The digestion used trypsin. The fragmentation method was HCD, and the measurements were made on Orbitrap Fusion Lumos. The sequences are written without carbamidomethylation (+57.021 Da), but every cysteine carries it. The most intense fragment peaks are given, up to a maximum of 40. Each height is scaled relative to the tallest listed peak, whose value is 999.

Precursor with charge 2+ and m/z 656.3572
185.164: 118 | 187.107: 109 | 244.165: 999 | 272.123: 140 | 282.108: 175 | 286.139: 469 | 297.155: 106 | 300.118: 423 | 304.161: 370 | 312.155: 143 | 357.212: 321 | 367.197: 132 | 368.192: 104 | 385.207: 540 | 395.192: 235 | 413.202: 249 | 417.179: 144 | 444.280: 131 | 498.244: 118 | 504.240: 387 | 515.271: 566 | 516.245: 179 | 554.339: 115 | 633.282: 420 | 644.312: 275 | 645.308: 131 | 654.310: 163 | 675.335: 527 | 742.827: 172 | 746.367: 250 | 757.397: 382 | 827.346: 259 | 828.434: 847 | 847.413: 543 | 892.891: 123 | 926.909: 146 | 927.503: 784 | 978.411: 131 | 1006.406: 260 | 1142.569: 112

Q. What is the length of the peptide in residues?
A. It has 12 residues.

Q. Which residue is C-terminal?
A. Arginine [R].

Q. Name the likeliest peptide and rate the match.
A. LGDVVAIEPGWR
Certainty: confident

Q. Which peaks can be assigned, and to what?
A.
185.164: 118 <n/a> | 187.107: 109 <n/a> | 244.165: 999 <n/a> | 272.123: 140 <GDV internal> | 282.108: 175 <n/a> | 286.139: 469 <b3> | 297.155: 106 <n/a> | 300.118: 423 <n/a> | 304.161: 370 <n/a> | 312.155: 143 <n/a> | 357.212: 321 <a4> | 367.197: 132 <b4-18> | 368.192: 104 <n/a> | 385.207: 540 <b4> | 395.192: 235 <n/a> | 413.202: 249 <n/a> | 417.179: 144 <n/a> | 444.280: 131 <n/a> | 498.244: 118 <y4-17> | 504.240: 387 <n/a> | 515.271: 566 <y4> | 516.245: 179 <n/a> | 554.339: 115 <n/a> | 633.282: 420 <n/a> | 644.312: 275 <y5> | 645.308: 131 <n/a> | 654.310: 163 <n/a> | 675.335: 527 <n/a> | 742.827: 172 <n/a> | 746.367: 250 <n/a> | 757.397: 382 <y6> | 827.346: 259 <n/a> | 828.434: 847 <y7> | 847.413: 543 <n/a> | 892.891: 123 <n/a> | 926.909: 146 <n/a> | 927.503: 784 <y8> | 978.411: 131 <n/a> | 1006.406: 260 <n/a> | 1142.569: 112 <n/a>

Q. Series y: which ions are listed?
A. y4, y5, y6, y7 and y8.